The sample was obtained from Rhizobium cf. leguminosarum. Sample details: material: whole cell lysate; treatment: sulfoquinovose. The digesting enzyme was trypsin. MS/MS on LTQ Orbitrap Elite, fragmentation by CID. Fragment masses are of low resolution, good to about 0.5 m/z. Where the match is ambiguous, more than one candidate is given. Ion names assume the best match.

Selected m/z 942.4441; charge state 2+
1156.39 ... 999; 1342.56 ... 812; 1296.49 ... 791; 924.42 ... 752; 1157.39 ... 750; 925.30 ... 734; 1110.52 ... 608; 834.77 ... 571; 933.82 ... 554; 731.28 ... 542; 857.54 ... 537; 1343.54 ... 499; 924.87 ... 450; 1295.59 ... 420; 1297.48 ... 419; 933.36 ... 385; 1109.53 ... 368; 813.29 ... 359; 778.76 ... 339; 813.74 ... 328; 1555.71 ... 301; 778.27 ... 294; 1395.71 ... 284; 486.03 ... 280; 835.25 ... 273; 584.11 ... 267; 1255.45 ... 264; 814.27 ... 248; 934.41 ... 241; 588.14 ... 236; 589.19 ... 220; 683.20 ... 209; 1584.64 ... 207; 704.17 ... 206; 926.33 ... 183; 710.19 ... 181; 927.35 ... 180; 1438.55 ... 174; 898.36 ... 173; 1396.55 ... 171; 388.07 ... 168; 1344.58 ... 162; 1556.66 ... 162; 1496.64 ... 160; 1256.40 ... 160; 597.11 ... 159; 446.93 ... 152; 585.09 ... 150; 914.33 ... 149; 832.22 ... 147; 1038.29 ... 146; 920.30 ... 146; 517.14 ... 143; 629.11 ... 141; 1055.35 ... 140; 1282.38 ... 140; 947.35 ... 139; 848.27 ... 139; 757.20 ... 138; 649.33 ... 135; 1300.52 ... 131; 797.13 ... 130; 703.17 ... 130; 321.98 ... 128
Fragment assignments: 584.11: y5, 629.11: b8, 683.20: y6, 757.20: y14++, 813.74: y16++, 857.54: y17++, 933.82: parent-H2O++, 1055.35: y9, 1156.39: y10, 1157.39: y10 iso1, 1255.45: y11, 1256.40: y11 iso1, 1300.52: b14, 1342.56: y12, 1343.54: y12 iso1, 1584.64: b16
Peptide: VASGGGLSVTQDEVHFSGH (secure, 99%)
Modifications: none | Precursor mass error: -3.9 ppm | Matched intensity: 32% | Bond coverage: 10 of 18 | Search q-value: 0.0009 | Precursor neutral mass: 1882.874 Da | Cleavage: one end was not made by the enzyme | Order not shown by the fragments: V1-A2, G6-L7, Q11-E13, H15-F16, S17-H19